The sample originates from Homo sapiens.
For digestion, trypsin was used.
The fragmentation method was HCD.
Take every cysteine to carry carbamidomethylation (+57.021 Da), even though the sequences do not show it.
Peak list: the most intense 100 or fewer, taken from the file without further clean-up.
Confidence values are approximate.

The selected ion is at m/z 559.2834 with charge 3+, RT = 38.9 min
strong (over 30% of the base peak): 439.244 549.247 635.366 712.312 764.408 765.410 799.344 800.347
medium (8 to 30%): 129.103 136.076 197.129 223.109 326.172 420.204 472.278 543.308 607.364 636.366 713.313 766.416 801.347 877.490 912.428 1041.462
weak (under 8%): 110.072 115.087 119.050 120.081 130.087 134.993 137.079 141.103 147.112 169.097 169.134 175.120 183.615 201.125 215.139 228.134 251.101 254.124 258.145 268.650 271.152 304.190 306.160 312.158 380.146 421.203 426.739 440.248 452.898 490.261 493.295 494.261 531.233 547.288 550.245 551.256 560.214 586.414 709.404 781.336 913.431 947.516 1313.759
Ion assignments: 175.120 -> y1 +R; 306.160 -> y2 +M; 420.204 -> y3 +N; 549.247 -> y4 +E; 712.312 -> y5 +Y; 799.344 -> y6 +S; 912.428 -> y7 +I; 1041.462 -> y8 +E; 271.152 -> b2 +NR; 439.244 -> b4 +PA; 268.650 -> b5++ +P; 635.366 -> b6 +V; 764.408 -> b7 +E; 877.490 -> b8 +I; 531.233 -> y4-H2O; 781.336 -> y6-H2O; 254.124 -> b2-NH3; 141.103 -> int(PA-CO); 169.097 -> int(PA); 169.134 -> int(PV-CO); 197.129 -> int(PV); 201.125 -> int(IS); 223.109 -> int(SY-CO); 251.101 -> int(SY); 326.172 -> int(PVE); 380.146 -> int(SYE); 494.261 -> int(PAPVE); 136.076 -> imm Y; 137.079 -> imm Y iso1; 421.203 -> y3 iso1; 440.248 -> b4 iso1; 636.366 -> b6 iso1; 713.313 -> y5 iso1; 765.410 -> b7 iso1; 766.416 -> b7 iso2; 800.347 -> y6 iso1; 801.347 -> y6 iso2; 913.431 -> y7 iso1
Match: NRPAPVEISYENMR (almost certain, 99%)
Calculated mass: 1674.8148 Da
Precursor error: +8.1 ppm
Matched intensity: 86%
Backbone bonds with an ion: 11 of 13
Protein: Protein tyrosine phosphatase type IVA 2 (PTP4A2, Q12974)
Location: 2-15
Measured neutral mass: 1674.828 Da
Residues whose order the peaks leave open: N1-R2, P3-A4